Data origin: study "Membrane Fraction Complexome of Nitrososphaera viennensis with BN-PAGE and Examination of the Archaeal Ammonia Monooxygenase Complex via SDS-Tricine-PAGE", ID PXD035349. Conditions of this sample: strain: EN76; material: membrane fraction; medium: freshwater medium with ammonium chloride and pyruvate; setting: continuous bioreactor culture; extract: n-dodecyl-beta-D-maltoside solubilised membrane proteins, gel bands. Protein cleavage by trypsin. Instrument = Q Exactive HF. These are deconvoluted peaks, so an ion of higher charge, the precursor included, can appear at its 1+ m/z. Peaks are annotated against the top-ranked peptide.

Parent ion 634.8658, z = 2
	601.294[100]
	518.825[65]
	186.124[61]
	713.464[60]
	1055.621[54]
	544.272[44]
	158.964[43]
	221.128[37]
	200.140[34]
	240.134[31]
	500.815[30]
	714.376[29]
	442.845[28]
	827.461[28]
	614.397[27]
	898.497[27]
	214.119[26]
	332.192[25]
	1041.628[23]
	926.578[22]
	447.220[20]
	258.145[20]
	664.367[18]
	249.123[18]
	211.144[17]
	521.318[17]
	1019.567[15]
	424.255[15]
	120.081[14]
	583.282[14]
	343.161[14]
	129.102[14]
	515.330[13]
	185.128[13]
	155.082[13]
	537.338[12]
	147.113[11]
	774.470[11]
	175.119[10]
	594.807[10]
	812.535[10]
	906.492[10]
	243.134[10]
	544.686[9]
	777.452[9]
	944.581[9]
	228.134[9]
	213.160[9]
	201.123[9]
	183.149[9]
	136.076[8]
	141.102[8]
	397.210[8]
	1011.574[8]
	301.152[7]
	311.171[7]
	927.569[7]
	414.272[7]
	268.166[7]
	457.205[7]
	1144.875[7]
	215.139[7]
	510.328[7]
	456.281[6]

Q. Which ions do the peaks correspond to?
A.
m/z 147.113: y1
m/z 332.192: y4
m/z 447.220: y5
m/z 544.272: y6
m/z 601.294: y7
m/z 301.152: y7^2
m/z 714.376: y8
m/z 827.461: y9
m/z 898.497: y10
m/z 1011.574: y11
m/z 258.145: b3
m/z 129.102: y1-H2O
m/z 186.124: y2-H2O
m/z 240.134: b3-H2O
m/z 424.255: b5-H2O
m/z 537.338: b6-H2O
m/z 268.166: int LGP

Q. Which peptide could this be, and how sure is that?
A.
1) GTVLALLGPN[Deamidated]GAGK 98%

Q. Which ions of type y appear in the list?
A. y1, y4, y5, y6, y7, y8, y9, y10 and y11.

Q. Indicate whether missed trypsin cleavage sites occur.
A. Zero.

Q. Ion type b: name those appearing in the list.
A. b3.

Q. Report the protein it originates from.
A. ABC efflux transporter, ATP-binding protein, Drug Exporter-1 (DrugE1) Family (drrA, A0A060HE54), residues 34 to 47.